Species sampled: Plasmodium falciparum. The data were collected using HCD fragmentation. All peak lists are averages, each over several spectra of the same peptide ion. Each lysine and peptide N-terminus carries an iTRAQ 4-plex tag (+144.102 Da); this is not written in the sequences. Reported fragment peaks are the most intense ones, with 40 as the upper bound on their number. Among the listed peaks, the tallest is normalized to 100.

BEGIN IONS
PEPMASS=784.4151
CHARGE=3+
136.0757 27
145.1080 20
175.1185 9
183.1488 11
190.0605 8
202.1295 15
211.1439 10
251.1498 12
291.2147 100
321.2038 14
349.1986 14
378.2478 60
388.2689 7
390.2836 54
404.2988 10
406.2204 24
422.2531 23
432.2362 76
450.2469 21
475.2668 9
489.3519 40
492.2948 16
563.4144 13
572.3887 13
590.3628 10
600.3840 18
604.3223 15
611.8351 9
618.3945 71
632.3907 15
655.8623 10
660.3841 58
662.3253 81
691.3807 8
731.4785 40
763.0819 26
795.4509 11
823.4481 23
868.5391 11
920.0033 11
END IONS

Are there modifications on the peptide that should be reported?
Yes. Modification(s): oxidation on M7.

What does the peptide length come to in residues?
The peptide has 18 residues.

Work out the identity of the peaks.
y1 = 291.2147, y2 = 390.2836, y3 = 489.3519, y4 = 618.3945, y5 = 731.4785, y6 = 868.5391, y10++ = 655.8623, y11++ = 691.3807, b1 = 202.1295, b2 = 349.1986, b3 = 450.2469, b5 = 660.3841, b6 = 823.4481, y4-H2O = 600.3840, y9-NH3++ = 611.8351, b3-H2O = 432.2362, a2 = 321.2038, a3 = 422.2531, a5 = 632.3907, a6 = 795.4509, precursor-CH4SO+++ = 763.0819, PL-CO internal = 183.1488, PL internal = 211.1439, HL internal = 251.1498, Y immonium = 136.0757, whole tag = 145.1080

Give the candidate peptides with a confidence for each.
GFTPLYM(+15.99)AAQENHLEVVK
ID confidence: 99%
Also possible: none close

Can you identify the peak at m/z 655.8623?
That's y10++ at m/z 655.8623, in other words the last 10 residues (AQENHLEVVK), charge 2+.

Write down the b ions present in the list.
b1, b2, b3, b5 and b6.

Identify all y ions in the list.
y1, y2, y3, y4, y5, y6, y10 and y11.